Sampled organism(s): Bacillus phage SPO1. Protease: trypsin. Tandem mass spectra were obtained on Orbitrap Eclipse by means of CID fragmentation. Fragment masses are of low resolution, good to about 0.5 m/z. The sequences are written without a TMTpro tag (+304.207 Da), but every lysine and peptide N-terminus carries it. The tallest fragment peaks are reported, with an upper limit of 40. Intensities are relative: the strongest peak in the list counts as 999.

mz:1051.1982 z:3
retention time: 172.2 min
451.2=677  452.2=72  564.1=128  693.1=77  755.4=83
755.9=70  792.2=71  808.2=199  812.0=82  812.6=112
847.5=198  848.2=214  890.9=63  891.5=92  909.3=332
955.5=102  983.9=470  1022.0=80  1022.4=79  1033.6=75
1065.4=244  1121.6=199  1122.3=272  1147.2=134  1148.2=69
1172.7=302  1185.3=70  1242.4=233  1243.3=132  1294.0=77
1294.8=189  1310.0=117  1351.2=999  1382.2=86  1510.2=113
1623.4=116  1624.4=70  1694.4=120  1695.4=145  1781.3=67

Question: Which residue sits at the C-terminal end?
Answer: The residue is lysine (K).

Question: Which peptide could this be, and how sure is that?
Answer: ANENGEEVYAELASQGYITDEIK (prob. 99%)

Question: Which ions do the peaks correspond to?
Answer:
mz,ion
451.2,y1+
564.1,y2+
693.1,y3+
808.2,y4+
909.3,y5+
1022.4,y6+
1185.3,y7+
1242.4,y8+
1147.2,b8+
1623.4,b12+
848.2,b13++
891.5,b14++
955.5,b15++
983.9,b16++
1065.4,b17++
1122.3,b18++
1172.7,b19++
1294.8,b21++
1351.2,b22++
812.0,b12++ or y12-H2O++
452.2,y1+ iso1
1148.2,b8+ iso1
1243.3,y8+ iso1
1624.4,b12+ iso1